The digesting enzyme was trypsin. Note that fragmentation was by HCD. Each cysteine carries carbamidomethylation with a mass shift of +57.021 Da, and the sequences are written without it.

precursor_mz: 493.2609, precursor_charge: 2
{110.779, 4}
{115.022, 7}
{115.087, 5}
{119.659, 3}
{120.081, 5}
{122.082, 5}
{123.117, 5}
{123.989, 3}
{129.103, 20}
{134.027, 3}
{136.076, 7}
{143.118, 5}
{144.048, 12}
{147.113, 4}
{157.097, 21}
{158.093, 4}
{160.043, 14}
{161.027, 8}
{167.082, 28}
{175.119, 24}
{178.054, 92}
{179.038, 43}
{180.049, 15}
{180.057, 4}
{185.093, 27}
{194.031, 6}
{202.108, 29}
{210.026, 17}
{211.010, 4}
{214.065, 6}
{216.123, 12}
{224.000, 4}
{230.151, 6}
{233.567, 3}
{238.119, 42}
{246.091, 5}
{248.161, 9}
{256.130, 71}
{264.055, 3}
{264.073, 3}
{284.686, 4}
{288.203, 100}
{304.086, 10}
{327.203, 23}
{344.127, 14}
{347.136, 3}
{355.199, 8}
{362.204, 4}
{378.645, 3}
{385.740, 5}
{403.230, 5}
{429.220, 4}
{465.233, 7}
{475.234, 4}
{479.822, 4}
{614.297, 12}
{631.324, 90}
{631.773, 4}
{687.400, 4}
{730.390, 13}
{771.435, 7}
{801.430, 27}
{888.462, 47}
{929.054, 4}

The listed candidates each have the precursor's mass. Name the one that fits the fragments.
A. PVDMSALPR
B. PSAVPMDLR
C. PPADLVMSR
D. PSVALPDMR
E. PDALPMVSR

Choice B (PSAVPMDLR). Matches among the b and y ions: 2 for A, 10 for B, 2 for C, 6 for D and 2 for E.

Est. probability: 0.99
Ion assignments: y1 = 175.119, y2 = 288.203, y3 = 403.230, y5 = 631.324, y6 = 730.390, y7 = 801.430, y8 = 888.462, b2 = 185.093, b3 = 256.130, b4 = 355.199, y1-NH3 = 158.093, y5-NH3 = 614.297, b2-H2O = 167.082, b3-H2O = 238.119, a2 = 157.097, a4 = 327.203, internal-PMD = 344.127